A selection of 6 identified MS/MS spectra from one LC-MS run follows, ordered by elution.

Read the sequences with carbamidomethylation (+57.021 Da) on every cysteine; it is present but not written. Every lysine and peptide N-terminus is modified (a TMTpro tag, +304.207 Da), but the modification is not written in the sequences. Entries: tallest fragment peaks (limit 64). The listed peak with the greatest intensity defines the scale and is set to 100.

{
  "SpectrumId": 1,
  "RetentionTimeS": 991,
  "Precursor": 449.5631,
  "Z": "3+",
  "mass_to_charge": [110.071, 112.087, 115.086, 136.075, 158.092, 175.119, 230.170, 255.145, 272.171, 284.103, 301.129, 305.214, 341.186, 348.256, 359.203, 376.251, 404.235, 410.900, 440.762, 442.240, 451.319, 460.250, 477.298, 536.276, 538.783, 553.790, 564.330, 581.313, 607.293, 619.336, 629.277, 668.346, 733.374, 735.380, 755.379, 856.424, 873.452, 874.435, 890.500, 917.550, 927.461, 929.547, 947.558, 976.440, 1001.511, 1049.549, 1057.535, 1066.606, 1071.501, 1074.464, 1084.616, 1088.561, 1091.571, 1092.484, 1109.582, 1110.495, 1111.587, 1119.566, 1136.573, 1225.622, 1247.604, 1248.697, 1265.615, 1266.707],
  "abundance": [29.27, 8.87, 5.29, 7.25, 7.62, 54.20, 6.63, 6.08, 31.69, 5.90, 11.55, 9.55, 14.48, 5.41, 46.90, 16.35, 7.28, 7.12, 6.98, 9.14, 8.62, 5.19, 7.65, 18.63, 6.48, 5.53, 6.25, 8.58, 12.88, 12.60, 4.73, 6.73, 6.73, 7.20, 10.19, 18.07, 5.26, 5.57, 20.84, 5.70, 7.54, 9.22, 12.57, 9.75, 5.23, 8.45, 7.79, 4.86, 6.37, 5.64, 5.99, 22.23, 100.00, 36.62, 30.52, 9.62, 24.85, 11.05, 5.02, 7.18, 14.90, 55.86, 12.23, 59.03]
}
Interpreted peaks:
- 175.12: y1 +R
- 359.20: y3 +PS
- 376.25: b1 +A
- 477.30: b2 +T
- 564.33: b3 +S
- 404.24: b5^2 +SR
- 158.09: y1-NH3
- 442.24: y4-H3PO4
- 873.45: y8-H3PO4
- 890.50: b6-H3PO4
- 348.26: a1
- 112.09: immonium R-NH3
- 305.21: whole tag
Top hit: ATSSRT[+79.9663]PSR
Match probability: 85%
Next best: ATSS[+79.9663]RTPSR (10%)

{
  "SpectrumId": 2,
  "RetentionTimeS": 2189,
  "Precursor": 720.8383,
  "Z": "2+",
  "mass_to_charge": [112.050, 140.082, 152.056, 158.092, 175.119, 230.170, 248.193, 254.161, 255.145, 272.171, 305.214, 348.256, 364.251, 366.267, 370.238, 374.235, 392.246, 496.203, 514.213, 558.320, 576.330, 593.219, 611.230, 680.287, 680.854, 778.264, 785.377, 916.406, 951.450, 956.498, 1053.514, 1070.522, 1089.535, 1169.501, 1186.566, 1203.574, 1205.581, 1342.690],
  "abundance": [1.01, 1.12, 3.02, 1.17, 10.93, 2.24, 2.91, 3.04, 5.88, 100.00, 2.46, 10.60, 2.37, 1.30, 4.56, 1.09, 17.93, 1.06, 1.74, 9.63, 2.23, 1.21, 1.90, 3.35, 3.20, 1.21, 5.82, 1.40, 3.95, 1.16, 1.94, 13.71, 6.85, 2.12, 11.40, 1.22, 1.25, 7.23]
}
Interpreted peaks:
- 175.12: y1 +R
- 272.17: y2 +P
- 785.38: y7
- 392.25: b1 +S
- 1169.50: b8
- 158.09: y1-NH3
- 254.16: y2-H2O
- 255.15: y2-NH3
- 951.45: y9-H3PO4
- 558.32: b3-H3PO4
- 956.50: b7-H3PO4
- 364.25: a1
- 514.21: PTAED internal
- 305.21: whole tag
Top hit: SPS[+79.9663]PTAEDPR
Match probability: 95%
Next best: none in contention

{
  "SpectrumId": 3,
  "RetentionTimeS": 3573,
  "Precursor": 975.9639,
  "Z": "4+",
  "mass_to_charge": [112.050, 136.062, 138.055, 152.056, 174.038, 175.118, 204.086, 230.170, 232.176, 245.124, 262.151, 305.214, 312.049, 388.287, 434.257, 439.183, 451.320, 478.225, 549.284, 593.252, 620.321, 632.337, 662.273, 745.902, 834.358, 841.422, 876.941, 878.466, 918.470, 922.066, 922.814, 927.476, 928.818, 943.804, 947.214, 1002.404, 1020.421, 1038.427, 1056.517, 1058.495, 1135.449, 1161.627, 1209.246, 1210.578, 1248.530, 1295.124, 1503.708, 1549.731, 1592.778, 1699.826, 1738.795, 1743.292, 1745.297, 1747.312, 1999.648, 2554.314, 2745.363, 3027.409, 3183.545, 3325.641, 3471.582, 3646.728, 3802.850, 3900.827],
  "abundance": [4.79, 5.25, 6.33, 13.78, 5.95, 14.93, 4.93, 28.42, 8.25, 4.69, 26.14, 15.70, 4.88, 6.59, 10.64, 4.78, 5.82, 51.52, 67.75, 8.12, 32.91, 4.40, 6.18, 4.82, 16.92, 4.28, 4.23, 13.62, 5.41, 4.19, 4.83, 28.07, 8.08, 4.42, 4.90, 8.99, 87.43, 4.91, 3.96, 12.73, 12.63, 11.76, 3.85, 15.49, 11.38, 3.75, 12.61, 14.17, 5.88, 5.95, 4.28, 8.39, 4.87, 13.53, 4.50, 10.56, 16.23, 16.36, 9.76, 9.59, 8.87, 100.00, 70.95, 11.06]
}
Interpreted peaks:
- 175.12: y1 +R
- 262.15: y2 +S
- 478.23: y4 +SE
- 593.25: y5 +D
- 434.26: b1 +E
- 549.28: b2 +D
- 620.32: b3 +A
- 1058.50: b7
- 745.90: b8^2 +K
- 245.12: y2-NH3
- 662.27: y6-H3PO4
- 834.36: y8-H3PO4
- 1020.42: y10-H3PO4
- 1135.45: y11-H3PO4
- 1248.53: y12-H3PO4
- 2745.36: y20-H3PO4
- 3183.55: y24-H3PO4
- 3325.64: b23-H3PO4
- 1747.31: b24-NH3^2
- 3900.83: prec
- 439.18: PPED internal
- 305.21: whole tag
Top hit: EDAPPEDKESESEAKLDGETAS[+79.9663]DSESR
Match probability: 90%
Next best: EDAPPEDKESESEAKLDGET[+79.9663]ASDSESR (5%)

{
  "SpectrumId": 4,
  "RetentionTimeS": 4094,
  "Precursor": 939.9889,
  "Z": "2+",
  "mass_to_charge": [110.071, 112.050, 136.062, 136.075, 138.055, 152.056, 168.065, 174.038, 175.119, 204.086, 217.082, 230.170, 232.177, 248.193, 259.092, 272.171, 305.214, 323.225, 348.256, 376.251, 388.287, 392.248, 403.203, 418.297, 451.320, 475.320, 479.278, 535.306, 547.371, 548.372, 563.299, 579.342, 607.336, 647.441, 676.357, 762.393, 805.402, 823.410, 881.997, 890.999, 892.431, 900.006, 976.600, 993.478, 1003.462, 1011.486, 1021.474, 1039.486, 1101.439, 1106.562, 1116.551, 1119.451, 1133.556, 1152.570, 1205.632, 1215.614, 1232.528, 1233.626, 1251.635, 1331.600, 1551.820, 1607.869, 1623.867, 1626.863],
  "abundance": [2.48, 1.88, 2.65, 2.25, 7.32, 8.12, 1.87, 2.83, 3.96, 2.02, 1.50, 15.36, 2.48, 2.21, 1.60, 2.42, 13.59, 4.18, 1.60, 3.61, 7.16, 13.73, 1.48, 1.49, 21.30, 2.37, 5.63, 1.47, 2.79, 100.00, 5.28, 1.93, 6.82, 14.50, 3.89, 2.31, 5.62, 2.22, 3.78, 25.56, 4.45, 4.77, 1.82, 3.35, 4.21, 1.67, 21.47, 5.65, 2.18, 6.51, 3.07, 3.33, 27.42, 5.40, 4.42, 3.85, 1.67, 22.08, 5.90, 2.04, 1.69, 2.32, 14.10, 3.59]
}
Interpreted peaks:
- 451.32: y1 +K
- 548.37: y2 +P
- 647.44: y3 +V
- 976.60: y6 +SEI
- 392.25: b1 +S
- 479.28: b2 +S
- 607.34: b3 +Q
- 1119.45: b7
- 1232.53: b8 +I
- 1331.60: b9 +V
- 676.36: b4-H3PO4
- 805.40: b5-H3PO4
- 892.43: b6-H3PO4
- 1021.47: b7-H3PO4
- 1101.44: b7-H2O
- 1233.63: b9-H3PO4
- 579.34: a3
- 891.00: prec-H3PO4^2
- 217.08: ES internal
- 305.21: whole tag
Top hit: SSQS[+79.9663]ESEIVPK
Match probability: 90%
Next best: SSQSES[+79.9663]EIVPK (10%)

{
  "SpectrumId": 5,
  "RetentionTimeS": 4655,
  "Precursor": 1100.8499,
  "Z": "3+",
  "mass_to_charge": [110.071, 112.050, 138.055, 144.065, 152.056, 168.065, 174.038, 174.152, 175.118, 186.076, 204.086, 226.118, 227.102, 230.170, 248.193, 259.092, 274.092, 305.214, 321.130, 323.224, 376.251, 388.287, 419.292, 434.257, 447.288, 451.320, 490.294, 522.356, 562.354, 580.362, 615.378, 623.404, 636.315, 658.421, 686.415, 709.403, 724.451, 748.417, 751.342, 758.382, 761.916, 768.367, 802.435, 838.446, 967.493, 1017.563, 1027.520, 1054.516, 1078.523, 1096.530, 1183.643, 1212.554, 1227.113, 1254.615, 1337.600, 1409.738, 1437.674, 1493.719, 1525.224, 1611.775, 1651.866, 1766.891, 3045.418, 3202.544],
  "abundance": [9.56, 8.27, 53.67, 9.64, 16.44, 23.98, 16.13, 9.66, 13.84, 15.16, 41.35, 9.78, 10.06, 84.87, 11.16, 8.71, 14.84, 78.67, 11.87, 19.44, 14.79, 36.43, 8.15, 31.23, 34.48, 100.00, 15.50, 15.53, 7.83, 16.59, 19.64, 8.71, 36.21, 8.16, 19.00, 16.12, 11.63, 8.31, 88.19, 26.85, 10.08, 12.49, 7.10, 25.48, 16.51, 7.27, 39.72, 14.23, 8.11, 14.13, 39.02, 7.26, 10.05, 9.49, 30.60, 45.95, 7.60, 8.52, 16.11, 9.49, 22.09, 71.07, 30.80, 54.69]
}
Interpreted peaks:
- 451.32: y1 +K
- 580.36: y2 +E
- 709.40: y3 +E
- 838.45: y4 +E
- 967.49: y5 +E
- 1096.53: y6 +E
- 434.26: b1 +E
- 636.32: b3 +SD
- 751.34: b4 +D
- 1183.64: b5 +K
- 1409.74: b7 +PE
- 761.92: b8^2 +I
- 1651.87: b9 +E
- 1766.89: b10 +D
- 562.35: y2-H2O
- 1078.52: y6-H2O
- 1337.60: y9-H3PO4
- 305.21: whole tag
Top hit: ESDDKPEIEDVGS[+79.9663]DEEEEEK
Match probability: 99%
Next best: none in contention

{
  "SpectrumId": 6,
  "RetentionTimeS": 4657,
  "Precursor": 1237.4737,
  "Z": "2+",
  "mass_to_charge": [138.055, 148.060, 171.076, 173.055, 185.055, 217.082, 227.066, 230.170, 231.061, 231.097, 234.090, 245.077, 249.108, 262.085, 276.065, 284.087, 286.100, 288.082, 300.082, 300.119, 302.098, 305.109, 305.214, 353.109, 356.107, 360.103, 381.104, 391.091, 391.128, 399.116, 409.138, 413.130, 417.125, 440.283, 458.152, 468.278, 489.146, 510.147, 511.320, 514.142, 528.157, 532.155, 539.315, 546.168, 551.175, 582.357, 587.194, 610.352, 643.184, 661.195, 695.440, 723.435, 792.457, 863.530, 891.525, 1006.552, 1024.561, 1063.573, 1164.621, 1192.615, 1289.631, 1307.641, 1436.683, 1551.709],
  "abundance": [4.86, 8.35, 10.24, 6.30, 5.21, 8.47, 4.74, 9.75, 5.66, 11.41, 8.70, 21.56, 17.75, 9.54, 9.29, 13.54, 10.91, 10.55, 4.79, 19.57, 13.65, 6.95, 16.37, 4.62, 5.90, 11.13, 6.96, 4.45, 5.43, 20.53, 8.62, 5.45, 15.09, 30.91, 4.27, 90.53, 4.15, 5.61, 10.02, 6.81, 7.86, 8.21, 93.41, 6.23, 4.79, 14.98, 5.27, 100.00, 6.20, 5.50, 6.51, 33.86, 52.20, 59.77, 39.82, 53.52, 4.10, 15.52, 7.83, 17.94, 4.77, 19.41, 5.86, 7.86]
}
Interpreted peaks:
- 148.06: y1 +E
- 249.11: y2 +T
- 409.14: y3 +C
- 468.28: b1 +Y
- 539.32: b2 +A
- 610.35: b3 +A
- 723.44: b4 +L
- 231.10: y2-H2O
- 391.13: y3-H2O
- 792.46: b5-H3PO4
- 891.53: b6-H3PO4
- 1006.55: b7-H3PO4
- 1063.57: b8-H3PO4
- 1192.62: b9-H3PO4
- 1307.64: b10-H3PO4
- 1436.68: b11-H3PO4
- 1551.71: b12-H3PO4
- 440.28: a1
- 511.32: a2
- 582.36: a3
- 695.44: a4
- 173.06: DG internal
- 217.08: ED-CO internal
- 227.07: ED-H2O internal
- 231.06: DD internal
- 234.09: CT-CO internal
- 245.08: ED internal
- 262.09: CT internal
- 276.07: DC internal
- 284.09: DGE-H2O internal
- 288.08: GDD internal
- 302.10: DGE internal
- 360.10: DED internal
- 391.09: DDC internal
- 417.13: DGED internal
- 489.15: EDED internal
- 305.21: whole tag
Top hit: YAALS[+79.9663]VDGEDEDEGDDCTE
Match probability: 99%
Next best: none in contention

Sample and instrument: Source organism: Mus musculus. Experimental condition: material: chondrocytes; extract: phosphopeptide enriched (Fe-NTA); fraction: 02. Proteins were digested with trypsin. Instrument = Orbitrap Fusion Lumos.